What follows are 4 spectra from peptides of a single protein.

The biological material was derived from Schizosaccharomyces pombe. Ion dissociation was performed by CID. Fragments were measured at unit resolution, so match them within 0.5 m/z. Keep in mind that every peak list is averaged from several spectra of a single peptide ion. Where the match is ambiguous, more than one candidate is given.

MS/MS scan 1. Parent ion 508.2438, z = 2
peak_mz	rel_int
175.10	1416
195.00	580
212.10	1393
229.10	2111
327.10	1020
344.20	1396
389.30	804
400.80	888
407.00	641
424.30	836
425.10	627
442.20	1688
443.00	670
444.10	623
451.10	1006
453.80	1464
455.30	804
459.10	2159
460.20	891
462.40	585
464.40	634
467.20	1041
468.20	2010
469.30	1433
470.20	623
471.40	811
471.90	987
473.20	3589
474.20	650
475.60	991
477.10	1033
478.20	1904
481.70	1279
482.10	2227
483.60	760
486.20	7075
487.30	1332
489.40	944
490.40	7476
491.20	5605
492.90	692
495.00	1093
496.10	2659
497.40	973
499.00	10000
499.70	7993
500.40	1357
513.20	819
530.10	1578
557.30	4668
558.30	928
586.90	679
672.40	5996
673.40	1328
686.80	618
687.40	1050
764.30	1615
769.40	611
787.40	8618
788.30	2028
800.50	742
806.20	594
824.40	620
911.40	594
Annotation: 175.10 y1 +R; 389.30 y3 +TI; 486.20 y4 +P; 557.30 y5 +A; 672.40 y6 +D; 787.40 y7 +D; 229.10 b2 +NN; 344.20 b3 +D; 459.10 b4 +D; 530.10 b5 +A; 769.40 y7-H2O; 212.10 b2-NH3; 327.10 b3-NH3; 513.20 b5-NH3; 824.40 b8-NH3; 442.20 b4-NH3 or y8-H2O²⁺; 499.00 parent-H2O²⁺; 460.20 b4 iso1; 487.30 y4 iso1; 558.30 y5 iso1; 673.40 y6 iso1; 788.30 y7 iso1
Best hit: NNDDAPTIR
Confidence in the match: 99%

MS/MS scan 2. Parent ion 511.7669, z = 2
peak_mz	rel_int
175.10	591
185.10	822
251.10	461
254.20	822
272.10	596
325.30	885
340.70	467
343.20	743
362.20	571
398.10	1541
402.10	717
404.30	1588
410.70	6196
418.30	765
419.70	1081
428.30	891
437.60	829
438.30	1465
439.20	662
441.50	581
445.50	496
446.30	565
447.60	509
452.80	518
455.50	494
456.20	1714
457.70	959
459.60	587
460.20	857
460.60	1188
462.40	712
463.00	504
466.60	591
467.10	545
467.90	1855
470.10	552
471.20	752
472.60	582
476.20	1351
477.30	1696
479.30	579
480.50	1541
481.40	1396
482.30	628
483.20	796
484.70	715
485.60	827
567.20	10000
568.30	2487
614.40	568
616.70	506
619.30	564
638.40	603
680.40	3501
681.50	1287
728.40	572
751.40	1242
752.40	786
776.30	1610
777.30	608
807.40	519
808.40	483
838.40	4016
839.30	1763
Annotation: 175.10 y1 +R; 404.30 y3 +ND; 567.20 y4 +Y; 680.40 y5 +I; 751.40 y6 +A; 838.40 y7 +S; 419.70 y7²⁺; 185.10 b2 +LA; 343.20 b4 +SA; 456.20 b5 +I; 619.30 b6 +Y; 410.70 y7-H2O²⁺; 254.20 b3-H2O; 325.30 b4-H2O; 438.30 b5-H2O; 428.30 a5; 568.30 y4 iso1; 681.50 y5 iso1; 752.40 y6 iso1; 839.30 y7 iso1
Best hit: LASAIYNDR
Confidence in the match: 99%

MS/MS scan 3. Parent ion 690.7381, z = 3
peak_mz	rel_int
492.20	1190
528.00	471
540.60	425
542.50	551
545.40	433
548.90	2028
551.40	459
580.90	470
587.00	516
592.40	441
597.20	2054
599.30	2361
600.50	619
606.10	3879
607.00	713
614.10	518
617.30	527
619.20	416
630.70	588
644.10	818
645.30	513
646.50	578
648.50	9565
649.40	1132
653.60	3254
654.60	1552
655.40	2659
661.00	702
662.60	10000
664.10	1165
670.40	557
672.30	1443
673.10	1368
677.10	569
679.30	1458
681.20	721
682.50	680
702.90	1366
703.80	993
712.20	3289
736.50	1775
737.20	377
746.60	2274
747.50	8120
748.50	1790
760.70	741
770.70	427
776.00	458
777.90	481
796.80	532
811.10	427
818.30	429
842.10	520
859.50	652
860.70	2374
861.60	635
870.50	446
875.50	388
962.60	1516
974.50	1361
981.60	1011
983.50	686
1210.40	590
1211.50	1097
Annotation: 551.40 y4; 648.50 y5 +P; 747.50 y6 +V; 860.70 y7 +I; 545.40 y9²⁺ +TQ; 592.40 b5; 981.60 b8 +LLY; 606.10 b10²⁺ +TQ; 662.60 b11²⁺ +I; 712.20 b12²⁺ +V; 760.70 b13²⁺ +P; 842.10 b14²⁺ +Y; 962.60 b16²⁺ +LQ; 597.20 b10-H2O²⁺; 649.40 y5 iso1; 748.50 y6 iso1; 861.60 y7 iso1
Best hit: LLHIDLLYTQIVPYLQK
Confidence in the match: 99%

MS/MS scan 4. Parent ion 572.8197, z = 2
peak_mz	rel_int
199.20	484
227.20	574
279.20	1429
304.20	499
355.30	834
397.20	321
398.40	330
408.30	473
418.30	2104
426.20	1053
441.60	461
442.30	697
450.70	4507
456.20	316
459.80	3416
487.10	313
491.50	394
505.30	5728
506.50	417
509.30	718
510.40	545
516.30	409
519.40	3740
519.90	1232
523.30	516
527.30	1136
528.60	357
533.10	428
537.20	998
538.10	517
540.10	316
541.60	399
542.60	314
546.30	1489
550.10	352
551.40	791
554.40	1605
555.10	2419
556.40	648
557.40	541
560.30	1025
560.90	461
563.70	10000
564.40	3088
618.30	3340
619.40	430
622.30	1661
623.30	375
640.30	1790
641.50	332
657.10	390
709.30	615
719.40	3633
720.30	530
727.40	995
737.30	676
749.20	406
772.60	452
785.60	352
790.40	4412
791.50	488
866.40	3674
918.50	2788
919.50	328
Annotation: 304.20 y2 +ER; 418.30 y3 +N; 505.30 y4 +S; 618.30 y5 +L; 719.40 y6 +T; 790.40 y7 +A; 918.50 y8 +Q; 459.80 y8²⁺; 516.30 y9²⁺ +L; 227.20 b2 +LL; 355.30 b3 +Q; 426.20 b4 +A; 527.30 b5 +T; 640.30 b6 +L; 727.40 b7 +S; 408.30 b4-H2O; 509.30 b5-H2O; 622.30 b6-H2O; 199.20 a2; 563.70 parent-H2O²⁺; 619.40 y5 iso1; 720.30 y6 iso1; 791.50 y7 iso1; 919.50 y8 iso1
Best hit: LLQATLSNER
Confidence in the match: 99%

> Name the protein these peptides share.
Uncharacterized protein C1105.01 (SPBC1105.01, Q9Y824).

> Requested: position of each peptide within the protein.
LLHIDLLYTQIVPYLQK (86-102), NNDDAPTIR (103-111), LASAIYNDR (521-529), LLQATLSNER (670-679).

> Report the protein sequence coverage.
covered=45; length=1001 residues; coverage=4%